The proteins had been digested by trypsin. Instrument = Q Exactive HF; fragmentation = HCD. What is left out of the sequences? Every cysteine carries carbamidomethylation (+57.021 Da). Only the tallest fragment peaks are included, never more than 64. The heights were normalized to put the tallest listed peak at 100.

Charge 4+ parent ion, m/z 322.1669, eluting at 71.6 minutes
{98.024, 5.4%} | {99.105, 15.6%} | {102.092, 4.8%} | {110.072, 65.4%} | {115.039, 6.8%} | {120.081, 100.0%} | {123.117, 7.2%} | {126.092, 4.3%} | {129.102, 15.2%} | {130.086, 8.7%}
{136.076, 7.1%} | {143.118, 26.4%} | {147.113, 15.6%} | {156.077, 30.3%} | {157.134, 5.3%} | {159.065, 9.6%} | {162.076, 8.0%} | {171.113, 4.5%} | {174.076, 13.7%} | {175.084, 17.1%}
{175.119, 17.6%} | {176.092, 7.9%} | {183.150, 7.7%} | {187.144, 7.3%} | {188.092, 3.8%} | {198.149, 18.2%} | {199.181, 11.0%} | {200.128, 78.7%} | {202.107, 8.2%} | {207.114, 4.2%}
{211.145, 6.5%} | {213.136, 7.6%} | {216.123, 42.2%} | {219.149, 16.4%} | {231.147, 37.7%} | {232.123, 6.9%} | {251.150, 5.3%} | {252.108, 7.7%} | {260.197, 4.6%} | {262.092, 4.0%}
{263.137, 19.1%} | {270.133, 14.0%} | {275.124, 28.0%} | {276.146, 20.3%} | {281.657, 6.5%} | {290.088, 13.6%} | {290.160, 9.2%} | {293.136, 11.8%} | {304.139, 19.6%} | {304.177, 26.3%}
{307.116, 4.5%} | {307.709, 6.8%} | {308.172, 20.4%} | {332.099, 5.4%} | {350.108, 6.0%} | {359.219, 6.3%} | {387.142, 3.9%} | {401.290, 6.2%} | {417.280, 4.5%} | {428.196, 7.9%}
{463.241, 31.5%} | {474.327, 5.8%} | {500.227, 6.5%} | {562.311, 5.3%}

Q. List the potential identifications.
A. DNHPLFVGLHH (prob. 0.99)

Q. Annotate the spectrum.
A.
y1: 156.077
y2: 293.136
y3(3+): 136.076
y4: 463.241
y4(2+): 232.123
y5: 562.311
y5(2+): 281.657
y2-H2O: 275.124
b3-NH3: 350.108
int GLH: 308.172
imm H: 110.072
imm F: 120.081

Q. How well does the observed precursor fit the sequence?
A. Taking 322.1664 as the calculated m/z, the error equals +1.7 ppm.

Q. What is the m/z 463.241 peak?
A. Peak m/z 463.241 -> y4: the last 4 residues (GLHH), charge 1+.

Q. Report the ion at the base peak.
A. Ion: imm F. m/z: 120.081. Corresponds to the immonium ion of phenylalanine.